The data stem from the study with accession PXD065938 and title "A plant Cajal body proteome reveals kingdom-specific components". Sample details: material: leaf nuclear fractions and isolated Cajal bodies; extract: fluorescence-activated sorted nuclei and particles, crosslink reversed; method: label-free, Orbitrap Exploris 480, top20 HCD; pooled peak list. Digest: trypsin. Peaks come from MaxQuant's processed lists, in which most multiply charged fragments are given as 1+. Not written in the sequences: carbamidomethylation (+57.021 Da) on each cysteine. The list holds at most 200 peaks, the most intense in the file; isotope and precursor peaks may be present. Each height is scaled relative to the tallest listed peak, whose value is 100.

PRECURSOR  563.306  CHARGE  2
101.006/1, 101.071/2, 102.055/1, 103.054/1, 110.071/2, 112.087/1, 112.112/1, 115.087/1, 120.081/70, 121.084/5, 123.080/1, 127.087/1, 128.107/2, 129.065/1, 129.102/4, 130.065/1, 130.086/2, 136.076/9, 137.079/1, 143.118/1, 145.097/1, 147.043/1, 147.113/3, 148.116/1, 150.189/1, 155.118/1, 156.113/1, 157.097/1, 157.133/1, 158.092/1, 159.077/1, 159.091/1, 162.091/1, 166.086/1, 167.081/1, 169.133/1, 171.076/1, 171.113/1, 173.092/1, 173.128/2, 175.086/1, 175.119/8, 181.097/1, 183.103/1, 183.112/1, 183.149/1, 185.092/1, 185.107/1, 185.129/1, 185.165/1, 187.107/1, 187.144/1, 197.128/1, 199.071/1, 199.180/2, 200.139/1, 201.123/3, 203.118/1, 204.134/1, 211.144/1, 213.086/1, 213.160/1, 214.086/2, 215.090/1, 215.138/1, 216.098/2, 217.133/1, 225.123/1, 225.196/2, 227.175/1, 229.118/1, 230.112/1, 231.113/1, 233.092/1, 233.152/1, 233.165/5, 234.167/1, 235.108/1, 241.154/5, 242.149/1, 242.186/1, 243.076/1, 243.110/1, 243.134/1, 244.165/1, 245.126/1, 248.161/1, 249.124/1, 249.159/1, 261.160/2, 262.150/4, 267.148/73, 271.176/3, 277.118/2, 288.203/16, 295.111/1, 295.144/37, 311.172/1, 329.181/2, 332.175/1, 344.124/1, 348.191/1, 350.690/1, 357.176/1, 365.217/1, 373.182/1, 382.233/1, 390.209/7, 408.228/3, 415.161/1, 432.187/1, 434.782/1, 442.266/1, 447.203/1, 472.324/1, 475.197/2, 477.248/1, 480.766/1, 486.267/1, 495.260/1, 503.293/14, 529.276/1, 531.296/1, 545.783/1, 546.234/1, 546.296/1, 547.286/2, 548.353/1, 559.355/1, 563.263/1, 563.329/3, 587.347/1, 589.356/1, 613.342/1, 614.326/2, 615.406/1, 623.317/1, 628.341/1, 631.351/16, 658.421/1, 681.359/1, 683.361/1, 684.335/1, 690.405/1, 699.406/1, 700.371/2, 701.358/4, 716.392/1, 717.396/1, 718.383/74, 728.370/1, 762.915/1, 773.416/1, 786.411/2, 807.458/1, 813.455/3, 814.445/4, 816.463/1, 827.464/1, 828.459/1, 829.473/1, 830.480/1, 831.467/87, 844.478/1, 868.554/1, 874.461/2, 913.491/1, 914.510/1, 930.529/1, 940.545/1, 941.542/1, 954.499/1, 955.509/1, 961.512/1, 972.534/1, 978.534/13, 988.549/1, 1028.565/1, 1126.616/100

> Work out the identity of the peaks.
y7 831.467
y6 718.383
a2 267.148
imm. F 120.081
b2 295.144
y5 631.351
y4 503.293
y8 978.534
y1 175.119
y3 390.209
FL-CO internal 233.165
imm. F iso1 121.084
y6-NH3 701.358
y2 262.150
y7-NH3 814.445
y7-H2O 813.455
LS internal 201.123
b3 408.228
imm. Q 101.071
FL internal 261.160
LSQ internal 329.181
LS-CO internal 173.128
SQ internal 216.098
y5-NH3 614.326
y6-H2O 700.371
y3-NH3 373.182
y5-H2O 613.342
y8-H2O^2 480.766
LSQ-H2O internal 311.172
y4-NH3 486.267
FLS internal 348.191
b4-H2O 477.248
y2-NH3 245.126
FL-CO internal iso1 234.167
QL internal 242.149
LS-H2O internal 183.112
y1-NH3 158.092
b4 495.260
y6-H2O^2 350.690
y8-NH3 961.512
LSQL internal 442.266
b5 623.317
imm. R-NH3 112.087

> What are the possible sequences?
FFLSQLQSR (prob. 0.99)

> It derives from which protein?
Nuclear pore complex protein Nup205 (LOC104222422, A0A1U7VVX9, Nicotiana sylvestris), residues 1071 to 1079; it is shared, with other genes numbering 3.

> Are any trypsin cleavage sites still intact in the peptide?
No site was missed.